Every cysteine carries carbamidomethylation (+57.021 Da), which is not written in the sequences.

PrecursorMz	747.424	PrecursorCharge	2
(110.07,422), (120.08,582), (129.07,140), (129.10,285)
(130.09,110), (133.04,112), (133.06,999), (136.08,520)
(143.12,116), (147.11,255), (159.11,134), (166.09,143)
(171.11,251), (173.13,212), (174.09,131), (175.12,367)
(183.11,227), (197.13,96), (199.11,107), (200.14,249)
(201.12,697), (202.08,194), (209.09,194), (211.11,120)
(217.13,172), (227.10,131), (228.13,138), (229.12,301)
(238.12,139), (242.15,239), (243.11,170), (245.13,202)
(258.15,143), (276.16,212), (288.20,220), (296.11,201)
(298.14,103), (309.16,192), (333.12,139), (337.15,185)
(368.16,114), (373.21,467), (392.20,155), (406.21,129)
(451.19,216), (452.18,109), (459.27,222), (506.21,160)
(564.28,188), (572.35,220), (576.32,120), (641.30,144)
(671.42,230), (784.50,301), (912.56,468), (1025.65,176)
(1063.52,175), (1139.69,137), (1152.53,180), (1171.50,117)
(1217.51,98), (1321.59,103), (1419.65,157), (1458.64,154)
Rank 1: EPGANIQLVLGQVR
Probability: 0.98
PTMs: none
Calculated mass: 1492.8362 Da
Bonds covered: 9 of 13
Precursor neutral mass: 1492.833 Da
Order not shown by the fragments: E1-P2, G3-A4, G11-V13
Fragment matches:
y(1): 175.12
y(4): 459.27
y(5): 572.35
y(6): 671.42
y(7): 784.50
y(8): 912.56
y(9): 1025.65
y(10): 1139.69
b(2): 227.10
b(2)-H2O: 209.09
b(4)-H2O: 337.15
b(5)-H2O: 451.19
b(5)-NH3: 452.18
b(6)-H2O: 564.28
a(2): 199.11
int. GAN: 243.11

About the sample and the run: Organisms in this study: Spodoptera frugiperda and Trichoplusia ni. Sample conditions: strain: Sf21; material: cells; extract: tryptic peptides, high pH reversed-phase prefractionated; method: MaxQuant Andromeda peak list, HCD FTMS. Cleaved with trypsin. Where isotope peaks gave a fragment's charge, it was converted to its singly charged m/z.